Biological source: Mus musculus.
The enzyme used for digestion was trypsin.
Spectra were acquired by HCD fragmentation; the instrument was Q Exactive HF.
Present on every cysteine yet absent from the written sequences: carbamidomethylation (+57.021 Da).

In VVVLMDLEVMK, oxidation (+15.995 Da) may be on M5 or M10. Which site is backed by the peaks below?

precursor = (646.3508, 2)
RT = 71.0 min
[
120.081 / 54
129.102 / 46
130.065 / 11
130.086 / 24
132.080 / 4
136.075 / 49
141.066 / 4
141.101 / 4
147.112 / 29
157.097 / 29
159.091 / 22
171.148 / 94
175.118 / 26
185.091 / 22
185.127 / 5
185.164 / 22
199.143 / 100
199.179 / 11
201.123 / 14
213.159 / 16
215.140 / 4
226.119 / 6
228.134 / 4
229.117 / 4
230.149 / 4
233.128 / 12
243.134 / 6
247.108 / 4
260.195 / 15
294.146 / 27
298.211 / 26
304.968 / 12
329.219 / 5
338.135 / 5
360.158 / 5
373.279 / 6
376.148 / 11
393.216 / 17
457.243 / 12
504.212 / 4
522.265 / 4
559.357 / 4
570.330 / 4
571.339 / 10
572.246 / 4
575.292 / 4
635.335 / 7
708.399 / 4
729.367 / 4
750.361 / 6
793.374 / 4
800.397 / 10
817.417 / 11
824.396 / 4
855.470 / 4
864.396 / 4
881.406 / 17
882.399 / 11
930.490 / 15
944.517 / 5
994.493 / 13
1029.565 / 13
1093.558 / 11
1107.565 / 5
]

Supporting ion data: y2 at 294.146, y3 at 393.216 and y5 at 635.335. Fit: M10, not M5. Position of the modification: M10. Written out: VVVLMDLEVM(ox)K.

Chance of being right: 99%
Annotated peaks: 199.143 is b2, 171.148 is a2, 129.102 is y1-18, 147.112 is y1, 294.146 is y2, 298.211 is b3, 130.086 is y1-17, 393.216 is y3, 881.406 is y7, 930.490 is y8-64, 1029.565 is y9-64, 994.493 is y8, 1093.558 is y9, 571.339 is y5-64, 635.335 is y5, 750.361 is y6, 360.158 is LMD internal, 329.219 is y3-64, 522.265 is y4, 230.149 is y2-64